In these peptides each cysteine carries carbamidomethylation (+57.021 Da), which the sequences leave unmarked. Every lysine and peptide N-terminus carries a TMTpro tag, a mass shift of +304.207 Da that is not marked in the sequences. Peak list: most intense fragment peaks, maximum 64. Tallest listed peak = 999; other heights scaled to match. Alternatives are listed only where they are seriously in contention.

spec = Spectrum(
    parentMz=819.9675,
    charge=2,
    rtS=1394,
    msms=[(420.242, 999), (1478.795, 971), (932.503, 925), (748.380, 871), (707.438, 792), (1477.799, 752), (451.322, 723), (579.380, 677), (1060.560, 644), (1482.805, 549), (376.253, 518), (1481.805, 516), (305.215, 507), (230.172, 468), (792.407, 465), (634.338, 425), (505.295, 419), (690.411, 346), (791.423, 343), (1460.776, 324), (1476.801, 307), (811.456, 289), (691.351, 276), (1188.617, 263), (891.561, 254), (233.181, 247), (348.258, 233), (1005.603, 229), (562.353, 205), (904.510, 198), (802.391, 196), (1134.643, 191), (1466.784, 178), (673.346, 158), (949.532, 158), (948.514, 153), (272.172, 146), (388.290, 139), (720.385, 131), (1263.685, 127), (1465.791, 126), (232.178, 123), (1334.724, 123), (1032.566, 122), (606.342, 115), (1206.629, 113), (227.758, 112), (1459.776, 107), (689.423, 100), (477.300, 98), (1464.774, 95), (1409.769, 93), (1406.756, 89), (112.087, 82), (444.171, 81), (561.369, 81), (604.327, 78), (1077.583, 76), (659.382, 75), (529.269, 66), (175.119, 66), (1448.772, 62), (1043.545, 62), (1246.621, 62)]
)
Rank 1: AEENALQQK (99%)
Modified residues: only the fixed ones; Monoisotopic mass: 1637.9234 Da; Mass error: -1.8 ppm; Share of listed intensity explained: 53%; Bond coverage: 7 of 8; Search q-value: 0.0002; Protein match: Desmoplakin (DSP, P15924); Location: 1270-1278; Taxon: Homo sapiens; Measured neutral mass: 1637.920 Da; Order taken from the database: A5-L6
Peak identities: intact tag (305.215), a1 (348.258), b1 (376.253), internal EENA (444.171), y1 (451.322), a2 (477.300), b2 (505.295), y2-H2O (561.369), y2-NH3 (562.353), y2 (579.380), a3 (606.342), b3 (634.338), y3-H2O (689.423), y3-NH3 (690.411), y3 (707.438), a4 (720.385), b4 (748.380), b5-NH3 (802.391), p-NH3(2+) (811.456), y5 (891.561), a6 (904.510), b6 (932.503), y6 (1005.603), a7 (1032.566), b7 (1060.560), y7 (1134.643), b8 (1188.617), y8 (1263.685)

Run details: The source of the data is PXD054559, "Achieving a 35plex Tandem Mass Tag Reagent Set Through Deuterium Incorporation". The sample was taken from Homo sapiens. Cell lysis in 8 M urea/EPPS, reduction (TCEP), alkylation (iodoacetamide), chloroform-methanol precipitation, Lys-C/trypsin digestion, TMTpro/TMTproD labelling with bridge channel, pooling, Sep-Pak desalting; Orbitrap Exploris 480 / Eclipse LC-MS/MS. Conditions of this sample: material: cells. The proteins had been digested by trypsin. Fragmentation = HCD.